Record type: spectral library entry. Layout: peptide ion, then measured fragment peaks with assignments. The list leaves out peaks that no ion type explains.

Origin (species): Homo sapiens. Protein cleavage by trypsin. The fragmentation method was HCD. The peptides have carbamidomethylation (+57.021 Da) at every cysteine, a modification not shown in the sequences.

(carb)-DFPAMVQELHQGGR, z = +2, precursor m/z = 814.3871
110.072 (I=24) immonium H; 120.081 (I=100) immonium F; 169.097 (I=36) internal PA; 175.119 (I=28) y1; 300.136 (I=19) internal PAM; 306.109 (I=12) b2; 403.159 (I=23) b3; 417.220 (I=20) y4;
474.199 (I=19) b4; 554.279 (I=29) y5; 661.832 (I=42) y12++; 667.358 (I=18) y6; 796.401 (I=29) y7; 906.447 (I=8) y8-H2O; 924.467 (I=40) y8; 1023.531 (I=59) y9;
1154.573 (I=23) y10; 1225.612 (I=26) y11; 1322.667 (I=32) y12
Chance of being right: 99%